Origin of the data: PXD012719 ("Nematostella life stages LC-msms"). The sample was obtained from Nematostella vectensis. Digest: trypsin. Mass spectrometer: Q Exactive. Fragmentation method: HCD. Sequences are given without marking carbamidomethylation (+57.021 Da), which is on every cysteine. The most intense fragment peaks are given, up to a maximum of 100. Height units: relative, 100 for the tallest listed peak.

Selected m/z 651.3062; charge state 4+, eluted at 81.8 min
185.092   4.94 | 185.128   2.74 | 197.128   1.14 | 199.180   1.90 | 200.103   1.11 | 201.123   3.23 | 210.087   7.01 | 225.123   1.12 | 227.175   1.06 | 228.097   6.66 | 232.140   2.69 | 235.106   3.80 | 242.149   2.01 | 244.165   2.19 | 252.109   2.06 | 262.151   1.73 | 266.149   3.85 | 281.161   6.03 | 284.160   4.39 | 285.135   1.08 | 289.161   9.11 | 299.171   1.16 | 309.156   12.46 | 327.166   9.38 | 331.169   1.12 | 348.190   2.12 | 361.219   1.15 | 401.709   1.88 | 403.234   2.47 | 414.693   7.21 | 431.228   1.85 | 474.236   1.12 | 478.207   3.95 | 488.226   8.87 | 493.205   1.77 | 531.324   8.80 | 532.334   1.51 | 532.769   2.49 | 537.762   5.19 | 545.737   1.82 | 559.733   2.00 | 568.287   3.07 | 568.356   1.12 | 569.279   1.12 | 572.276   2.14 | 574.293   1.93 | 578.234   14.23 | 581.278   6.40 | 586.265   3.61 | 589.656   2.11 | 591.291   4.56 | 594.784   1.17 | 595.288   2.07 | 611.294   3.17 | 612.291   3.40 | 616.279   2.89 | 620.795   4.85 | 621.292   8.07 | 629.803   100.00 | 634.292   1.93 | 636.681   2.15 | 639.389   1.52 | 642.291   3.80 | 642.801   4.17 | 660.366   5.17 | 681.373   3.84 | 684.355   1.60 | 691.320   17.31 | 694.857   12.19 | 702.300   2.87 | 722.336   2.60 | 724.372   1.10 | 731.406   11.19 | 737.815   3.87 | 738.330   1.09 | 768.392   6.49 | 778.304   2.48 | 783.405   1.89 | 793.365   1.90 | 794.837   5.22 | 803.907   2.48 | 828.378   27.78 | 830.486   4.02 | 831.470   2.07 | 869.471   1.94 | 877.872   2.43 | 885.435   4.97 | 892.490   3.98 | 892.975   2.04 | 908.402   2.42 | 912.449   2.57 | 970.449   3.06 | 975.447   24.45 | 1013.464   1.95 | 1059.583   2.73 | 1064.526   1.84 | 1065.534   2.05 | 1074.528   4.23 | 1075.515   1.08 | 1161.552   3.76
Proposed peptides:
1. NHCGTHAPGWLN(deam)GANPSVAEGIVSR: 0.85
PTMs: deamidation on N12; Chemical formula: C110H168N36O36S; Explained intensity: 10%; Bond coverage: 12 of 24; Source protein: UMOD/GP2/OIT3-like D8C domain-containing protein (NEMVEDRAFT_v1g242253, A7S1S9); Species: Nematostella vectensis; Observed mass: 2601.196 Da; Order taken from the database: N1-H2, C3-A7, P8-W10, N12-G13, P16-V18, G21-I22, S24-R25
Labelled peaks:
mz,ion
252.109,b2+
262.151,y2+
361.219,y3+
531.324,y5+
559.733,b10++
616.279,b11++
660.366,y6+
702.300,b13++
731.406,y7+
737.815,b14++
778.304,b7+
794.837,b15++
877.872,b17-H2O++